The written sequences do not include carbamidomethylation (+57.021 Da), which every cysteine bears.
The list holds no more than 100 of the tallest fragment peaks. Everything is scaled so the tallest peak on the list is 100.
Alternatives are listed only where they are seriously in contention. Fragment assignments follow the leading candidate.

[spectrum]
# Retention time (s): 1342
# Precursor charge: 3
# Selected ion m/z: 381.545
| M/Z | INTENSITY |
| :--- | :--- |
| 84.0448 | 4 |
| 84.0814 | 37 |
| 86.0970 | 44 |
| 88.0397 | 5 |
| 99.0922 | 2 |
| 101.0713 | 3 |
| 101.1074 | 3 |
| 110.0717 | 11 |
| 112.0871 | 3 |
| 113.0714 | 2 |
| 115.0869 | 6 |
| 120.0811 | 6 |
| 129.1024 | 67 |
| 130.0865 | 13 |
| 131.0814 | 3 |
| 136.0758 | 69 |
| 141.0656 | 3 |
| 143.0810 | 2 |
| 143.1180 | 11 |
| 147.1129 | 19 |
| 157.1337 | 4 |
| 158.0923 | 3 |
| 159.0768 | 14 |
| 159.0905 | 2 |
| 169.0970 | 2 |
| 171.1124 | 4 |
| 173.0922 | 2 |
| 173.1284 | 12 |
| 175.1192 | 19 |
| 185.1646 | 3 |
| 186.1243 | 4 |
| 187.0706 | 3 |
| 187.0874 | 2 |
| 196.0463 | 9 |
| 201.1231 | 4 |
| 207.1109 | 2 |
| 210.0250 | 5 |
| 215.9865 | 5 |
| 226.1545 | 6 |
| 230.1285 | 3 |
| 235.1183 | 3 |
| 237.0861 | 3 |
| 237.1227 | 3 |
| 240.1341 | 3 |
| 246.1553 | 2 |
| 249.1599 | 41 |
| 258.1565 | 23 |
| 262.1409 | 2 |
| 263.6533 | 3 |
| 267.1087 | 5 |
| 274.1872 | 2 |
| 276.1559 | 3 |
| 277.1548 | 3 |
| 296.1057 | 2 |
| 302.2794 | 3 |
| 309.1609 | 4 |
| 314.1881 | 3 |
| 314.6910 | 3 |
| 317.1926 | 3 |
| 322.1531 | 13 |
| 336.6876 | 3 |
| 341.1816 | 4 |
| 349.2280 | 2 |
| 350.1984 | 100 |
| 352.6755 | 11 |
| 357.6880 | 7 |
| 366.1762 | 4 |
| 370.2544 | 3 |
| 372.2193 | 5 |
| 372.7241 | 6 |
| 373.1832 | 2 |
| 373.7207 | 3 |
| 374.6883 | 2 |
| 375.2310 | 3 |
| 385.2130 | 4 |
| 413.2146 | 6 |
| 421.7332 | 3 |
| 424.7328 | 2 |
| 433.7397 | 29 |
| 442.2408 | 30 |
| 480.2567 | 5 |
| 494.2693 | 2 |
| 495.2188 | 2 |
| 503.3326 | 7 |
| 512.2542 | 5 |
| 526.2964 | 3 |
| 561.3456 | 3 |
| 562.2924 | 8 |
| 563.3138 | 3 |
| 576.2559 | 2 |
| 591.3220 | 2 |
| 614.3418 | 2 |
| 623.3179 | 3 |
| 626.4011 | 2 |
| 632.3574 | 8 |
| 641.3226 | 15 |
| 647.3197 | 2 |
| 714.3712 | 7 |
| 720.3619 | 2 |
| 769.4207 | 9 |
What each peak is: 147.11 [y1], 276.16 [y2], 413.21 [y3], 207.11 [y3(2+)], 526.30 [y4], 263.65 [y4(2+)], 641.32 [y5], 769.42 [y6], 385.21 [y6(2+)], 433.74 [y7(2+)], 277.15 [b2], 129.10 [y1-18], 130.09 [y1-17], 623.32 [y5-18], 424.73 [y7-18(2+)], 249.16 [a2], 341.18 [int. PKD], 366.18 [int. DIH], 494.27 [int. KDIH], 495.22 [int. DIHE], 591.32 [int. PKDIH], 84.04 [imm(E-18)], 84.08 [imm(K-17)], 86.10 [imm(L/I)], 88.04 [imm(D)], 101.11 [imm(K)], 110.07 [imm(H)], 136.08 [imm(Y)]
Best candidate: YIPKDIHEK
Estimated probability: 0.99
Modified residues: none; Formula: C53H83N13O15; Calculated monoisotopic mass: 1141.6132 Da; Backbone bonds with an ion: 7 of 8; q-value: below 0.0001; Source protein: Uncharacterized protein (Esi_0008_0151, D7G718); Taxon: Ectocarpus siliculosus

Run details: The sample was sourced from Ectocarpus siliculosus. Proteolysis: trypsin. Peptides were fragmented with HCD and the spectra were recorded on Q Exactive HF-X.